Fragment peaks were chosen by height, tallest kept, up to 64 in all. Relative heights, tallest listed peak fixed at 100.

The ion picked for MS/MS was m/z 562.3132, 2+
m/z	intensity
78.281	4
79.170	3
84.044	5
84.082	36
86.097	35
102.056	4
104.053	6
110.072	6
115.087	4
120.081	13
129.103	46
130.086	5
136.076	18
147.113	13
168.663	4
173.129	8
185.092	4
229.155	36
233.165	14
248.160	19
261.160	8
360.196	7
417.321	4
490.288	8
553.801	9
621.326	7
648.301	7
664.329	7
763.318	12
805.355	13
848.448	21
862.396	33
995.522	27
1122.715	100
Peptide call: KFNLMLETK, high
Modifications: none | Mass error: +1.0 ppm | Explained intensity: 47% | Bond coverage: 6 of 8 | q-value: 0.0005 | Neutral mass: 1122.612 Da | Stretches of unproven order: N3-L4, L6-E7
Peak assignments: 84.04 imm E-H2O; 84.08 imm K-NH3; 86.10 imm L/I; 102.06 imm E; 104.05 imm M; 120.08 imm F; 129.10 y1-H2O; 130.09 y1-NH3; 147.11 y1; 248.16 y2; 490.29 y4; 553.80 p-NH3²⁺; 621.33 y5; 848.45 y7; 995.52 y8

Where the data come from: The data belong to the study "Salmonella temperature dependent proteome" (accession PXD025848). The sample was prepared from Salmonella enterica subsp. enterica serovar Typhimurium str. 14028S. Recorded for this sample: strain: 14028s (NCTC 12023); genotype: wild type; material: whole cell lysate; treatment: growth temperature 20 °C; medium: LB medium. The peptides come from proteins digested with trypsin. What were the spectra measured on? Q Exactive.